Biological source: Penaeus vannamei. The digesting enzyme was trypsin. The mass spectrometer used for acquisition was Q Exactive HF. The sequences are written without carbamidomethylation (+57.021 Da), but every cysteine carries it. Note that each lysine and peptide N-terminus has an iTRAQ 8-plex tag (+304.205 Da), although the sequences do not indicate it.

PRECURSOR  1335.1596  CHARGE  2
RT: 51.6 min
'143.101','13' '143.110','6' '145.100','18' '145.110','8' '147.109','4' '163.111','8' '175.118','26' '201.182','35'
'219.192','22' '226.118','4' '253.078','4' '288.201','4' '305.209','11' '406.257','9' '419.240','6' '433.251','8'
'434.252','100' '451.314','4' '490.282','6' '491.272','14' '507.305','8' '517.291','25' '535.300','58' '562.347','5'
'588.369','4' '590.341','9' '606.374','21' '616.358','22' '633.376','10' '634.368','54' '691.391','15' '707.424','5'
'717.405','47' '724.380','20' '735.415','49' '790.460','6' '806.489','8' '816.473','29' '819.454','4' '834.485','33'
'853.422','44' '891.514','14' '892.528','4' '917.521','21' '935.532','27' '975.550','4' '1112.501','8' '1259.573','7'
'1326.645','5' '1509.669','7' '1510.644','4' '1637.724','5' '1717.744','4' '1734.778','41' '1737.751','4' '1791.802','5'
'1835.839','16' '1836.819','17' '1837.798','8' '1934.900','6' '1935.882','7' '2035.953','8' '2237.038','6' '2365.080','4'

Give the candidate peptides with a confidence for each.
ETVTVTPGASYFGSDESFAMIR
Posterior probability: 0.99
Runners-up: none close

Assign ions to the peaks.
ion	m/z
b1	434.252
b2	535.300
b3	634.368
b4	735.415
b4-H2O	717.405
y7	853.422
y16	1734.778
b5	834.485
b5-H2O	816.473
b6	935.532
y1	175.118
b2-H2O	517.291
b3-H2O	616.358
b6-H2O	917.521
a3	606.374
y6	724.380
y17	1835.839
a1	406.257
a2	507.305
y10	1112.501
a5	806.489
y19	2035.953
y11	1259.573
y13	1509.669
y4	490.282
y3	419.240
y18	1934.900
a4	707.424
y15	1637.724
precursor-NH3^2+	1326.645
y16-NH3	1717.744
y2	288.201
internal PGA	226.118